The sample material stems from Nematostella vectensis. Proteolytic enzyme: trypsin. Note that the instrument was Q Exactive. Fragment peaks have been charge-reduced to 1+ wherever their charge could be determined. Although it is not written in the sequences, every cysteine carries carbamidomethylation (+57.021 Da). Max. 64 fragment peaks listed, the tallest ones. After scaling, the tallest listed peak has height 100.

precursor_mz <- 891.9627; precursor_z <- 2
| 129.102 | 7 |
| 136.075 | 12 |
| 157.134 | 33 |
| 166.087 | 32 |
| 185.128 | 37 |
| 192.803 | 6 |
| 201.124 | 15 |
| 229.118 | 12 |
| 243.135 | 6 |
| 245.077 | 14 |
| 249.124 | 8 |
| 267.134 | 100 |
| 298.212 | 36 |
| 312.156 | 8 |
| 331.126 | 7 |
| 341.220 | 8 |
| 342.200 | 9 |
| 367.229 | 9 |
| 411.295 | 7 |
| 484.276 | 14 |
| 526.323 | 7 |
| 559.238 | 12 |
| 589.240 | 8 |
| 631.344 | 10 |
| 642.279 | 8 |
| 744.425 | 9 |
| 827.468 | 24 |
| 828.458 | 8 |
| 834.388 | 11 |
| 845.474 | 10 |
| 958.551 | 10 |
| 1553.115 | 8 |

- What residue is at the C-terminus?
  Phenylalanine, F.

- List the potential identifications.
  AILLDAFTIAGSDEVTF
Reliability: 0.99

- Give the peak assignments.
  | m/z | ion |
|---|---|
| 267.134 | y2 |
| 185.128 | b2 |
| 298.212 | b3 |
| 157.134 | a2 |
| 166.087 | y1 |
| 827.468 | b8-H2O |
| 201.124 | int(VT) |
| 245.077 | int(DE) |
| 229.118 | int(LD) |
| 845.474 | b8 |
| 958.551 | b9 |
| 342.200 | int(LLD) |
| 744.425 | b7 |
| 249.124 | y2-H2O |
| 411.295 | b4 |
| 526.323 | b5 |
| 331.126 | int(AGSD) |

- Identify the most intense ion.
  m/z 267.134 is y2: the last 2 residues (TF), charge 1+.

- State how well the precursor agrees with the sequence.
  The m/z calculates to 891.9616, so the error is +1.2 ppm.

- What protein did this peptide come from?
  Vitellogenin (NEMVEDRAFT_v1g205229, A7S177), residues 442 to 458.

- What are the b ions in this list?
  b2, b3, b4, b5, b7, b8 and b9.